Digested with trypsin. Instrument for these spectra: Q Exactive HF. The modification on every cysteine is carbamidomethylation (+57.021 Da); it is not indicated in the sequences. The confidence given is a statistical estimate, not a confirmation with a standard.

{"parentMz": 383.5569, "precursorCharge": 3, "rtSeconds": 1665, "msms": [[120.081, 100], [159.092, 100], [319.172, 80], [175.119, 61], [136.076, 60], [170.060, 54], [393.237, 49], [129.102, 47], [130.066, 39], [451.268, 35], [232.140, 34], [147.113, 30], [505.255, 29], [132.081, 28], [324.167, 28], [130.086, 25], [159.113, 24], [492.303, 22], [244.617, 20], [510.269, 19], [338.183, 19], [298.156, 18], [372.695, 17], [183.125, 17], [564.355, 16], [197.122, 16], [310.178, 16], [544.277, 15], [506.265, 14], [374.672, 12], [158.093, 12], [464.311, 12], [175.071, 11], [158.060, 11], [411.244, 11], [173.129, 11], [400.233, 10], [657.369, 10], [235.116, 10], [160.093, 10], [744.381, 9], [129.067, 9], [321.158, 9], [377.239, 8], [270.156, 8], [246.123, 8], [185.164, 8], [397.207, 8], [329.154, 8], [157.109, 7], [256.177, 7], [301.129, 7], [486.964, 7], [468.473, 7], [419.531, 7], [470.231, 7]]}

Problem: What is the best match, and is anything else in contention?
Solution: RVHVIFSYK
Probability correct: 99%

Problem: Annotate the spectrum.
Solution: 147.113 y1 +K; 310.178 y2 +Y; 397.207 y3 +S; 544.277 y4 +F; 657.369 y5 +I; 256.177 b2 +RV; 393.237 b3 +H; 197.122 b3^2; 492.303 b4 +V; 129.102 y1-18; 130.086 y1-17; 120.081 b2-17^2; 411.244 b7-18^2; 464.311 a4; 136.076 imm(Y)

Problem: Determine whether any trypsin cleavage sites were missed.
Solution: n = 1; after R1.

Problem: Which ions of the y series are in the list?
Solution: y1, y2, y3, y4 and y5.

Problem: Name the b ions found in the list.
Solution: b2, b3 and b4.

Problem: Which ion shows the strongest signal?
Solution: Assignment for m/z 120.081: b2-17^2, i.e. the first 2 residues (RV), charge 2+ after loss of ammonia.